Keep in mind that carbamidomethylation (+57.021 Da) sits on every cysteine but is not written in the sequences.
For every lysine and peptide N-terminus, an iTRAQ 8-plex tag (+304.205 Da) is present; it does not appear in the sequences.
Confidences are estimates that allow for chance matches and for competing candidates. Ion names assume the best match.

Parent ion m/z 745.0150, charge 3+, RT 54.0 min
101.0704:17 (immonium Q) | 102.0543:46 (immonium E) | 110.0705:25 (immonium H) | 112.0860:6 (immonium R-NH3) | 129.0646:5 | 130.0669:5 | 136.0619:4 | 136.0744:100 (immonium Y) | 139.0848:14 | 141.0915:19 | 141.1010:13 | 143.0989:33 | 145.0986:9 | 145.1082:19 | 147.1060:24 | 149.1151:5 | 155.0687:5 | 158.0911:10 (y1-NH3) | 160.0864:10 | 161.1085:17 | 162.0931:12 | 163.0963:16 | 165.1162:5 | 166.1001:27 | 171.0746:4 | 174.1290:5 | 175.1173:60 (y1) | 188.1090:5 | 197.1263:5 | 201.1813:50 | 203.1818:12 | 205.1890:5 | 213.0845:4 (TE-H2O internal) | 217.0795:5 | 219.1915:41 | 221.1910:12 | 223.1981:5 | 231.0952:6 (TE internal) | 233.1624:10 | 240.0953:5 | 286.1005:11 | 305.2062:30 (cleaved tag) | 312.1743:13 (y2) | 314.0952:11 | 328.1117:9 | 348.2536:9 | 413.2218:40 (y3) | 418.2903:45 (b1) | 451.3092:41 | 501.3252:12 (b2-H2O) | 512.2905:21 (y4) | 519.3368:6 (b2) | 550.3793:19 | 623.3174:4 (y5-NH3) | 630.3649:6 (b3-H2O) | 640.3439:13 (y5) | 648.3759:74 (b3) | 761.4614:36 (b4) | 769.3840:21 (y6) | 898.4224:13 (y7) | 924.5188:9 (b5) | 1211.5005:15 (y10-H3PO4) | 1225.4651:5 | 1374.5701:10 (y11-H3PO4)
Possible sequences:
1. ITEIYDS(ph)EEEQVTHR (99%)
Mods: phosphorylation on S7
Calculated monoisotopic mass: 2232.0254 Da
Intensity explained: 56%
Bond coverage: 12 of 14
Protein match: FI01909p (NimC4, Q9V392)
Residues: 58-72
Protein's organism: Drosophila melanogaster
Order not fixed by the main ion series: D6-E8

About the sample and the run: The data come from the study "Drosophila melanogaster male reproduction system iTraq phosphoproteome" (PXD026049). The specimen is from Drosophila melanogaster. Male reproductive systems (testis, accessory gland, ejaculatory duct and bulb) dissected; proteins extracted, digested, iTRAQ-labelled, phosphopeptides enriched with TiO2; LC-MS/MS on Q Exactive HF. Conditions of this sample: material: male reproductive system (testis, accessory gland, ejaculatory duct, ejaculatory bulb); extract: TiO2 phosphopeptide enrichment; mixed conditions: Wolbachia wMel-infected and uninfected males, 3 replicates each. Enzyme: trypsin. Measured on Q Exactive HF (HCD).